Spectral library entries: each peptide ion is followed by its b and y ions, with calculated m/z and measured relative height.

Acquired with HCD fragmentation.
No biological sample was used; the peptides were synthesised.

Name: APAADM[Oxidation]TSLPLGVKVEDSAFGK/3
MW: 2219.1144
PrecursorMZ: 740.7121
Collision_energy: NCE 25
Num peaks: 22
147.11 8 y1
169.10 49 b2
204.13 9 y2
240.13 40 b3
311.17 14 b4
351.20 12 y3
426.20 13 b5
490.76 27 y9++
509.27 30 y5
568.80 31 y11++
673.87 40 y13++
773.93 39 y15++
824.45 35 y16++
852.41 29 y8
856.43 36 b17++
874.40 39 b9
897.97 46 y17++
955.48 87 y18++
980.50 28 y9
991.00 86 y19++
1026.52 100 y20++
1240.62 11 b13

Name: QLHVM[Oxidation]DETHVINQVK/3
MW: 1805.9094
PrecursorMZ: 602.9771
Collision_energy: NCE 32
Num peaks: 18
147.11 30 y1
242.15 25 b2
246.18 4 y2
374.24 3 y3
379.21 18 b3
419.25 20 y7++
469.77 22 y8++
488.28 16 y4
534.30 12 y9++
554.25 5 b9++
601.37 58 y5
603.78 5 b10++
665.33 20 y11++
700.44 50 y6
714.86 20 y12++
717.35 25 b12++
783.39 100 y13++
837.49 12 y7

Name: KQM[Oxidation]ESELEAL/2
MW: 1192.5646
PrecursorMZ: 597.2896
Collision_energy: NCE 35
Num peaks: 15
132.10 85 y1
203.14 92 y2
257.16 4 b2
310.64 3 b5++
332.18 3 y3
375.16 5 b6++
404.20 7 b3
431.70 5 b7++
496.22 3 b8++
533.24 13 b4
620.27 10 b5
749.31 100 b6
862.40 67 b7
991.44 42 b8
1062.48 11 b9

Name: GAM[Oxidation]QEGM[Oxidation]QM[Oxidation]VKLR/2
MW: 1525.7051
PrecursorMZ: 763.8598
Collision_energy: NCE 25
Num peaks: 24
175.12 64 y1
276.10 39 b3
288.20 49 y2
404.16 21 b4
416.30 56 y3
497.76 7 y8++
515.37 20 y4
533.20 41 b5
562.28 7 y9++
590.22 6 b6
626.31 29 y10++
662.40 16 y5
735.35 10 y12++
737.26 12 b7
790.46 20 y6
865.32 6 b8
937.50 11 y7
994.52 100 y8
1012.35 5 b9
1111.42 19 b10
1123.56 45 y9
1239.52 9 b11
1251.62 28 y10
1352.60 20 b12

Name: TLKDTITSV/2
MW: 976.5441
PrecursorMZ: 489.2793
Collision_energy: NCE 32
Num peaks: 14
118.09 42 y1
205.12 100 y2
215.14 16 b2
306.17 11 y3
343.23 3 b3
387.22 2 b7++
430.74 1 b8++
458.26 31 b4
559.31 42 b5
672.39 28 b6
763.42 21 y7
773.44 12 b7
860.47 5 b8
876.50 1 y8

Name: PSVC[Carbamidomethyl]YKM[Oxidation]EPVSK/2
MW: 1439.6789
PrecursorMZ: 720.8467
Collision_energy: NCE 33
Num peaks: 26
147.11 28 y1
185.09 58 b2
234.14 100 y2
284.16 36 b3
333.21 7 y3
430.27 78 y4
444.19 28 b4
506.22 9 b8++
554.74 16 b9++
559.31 9 y5
579.27 36 y9++
604.28 10 b10++
607.25 13 b5
628.80 31 y10++
647.79 8 b11++
672.32 38 y11++
706.34 28 y6
735.35 15 b6
834.44 28 y7
997.50 30 y8
1011.43 28 b8
1108.48 5 b9
1157.53 42 y9
1207.55 14 b10
1256.60 9 y10
1343.63 12 y11

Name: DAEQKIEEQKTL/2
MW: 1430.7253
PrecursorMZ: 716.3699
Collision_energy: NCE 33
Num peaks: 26
132.10 12 y1
187.07 100 b2
233.15 79 y2
316.11 76 b3
361.24 58 y3
407.70 1 b7++
444.17 45 b4
489.30 15 y4
494.79 4 y8++
536.25 2 b9++
558.82 10 y9++
572.27 19 b5
618.35 12 y5
623.34 9 y10++
650.82 71 b11++
658.86 12 y11++
685.35 56 b6
747.39 21 y6
814.39 31 b7
860.47 18 y7
943.44 25 b8
988.57 17 y8
1071.50 22 b9
1116.63 4 y9
1199.59 10 b10
1245.67 2 y10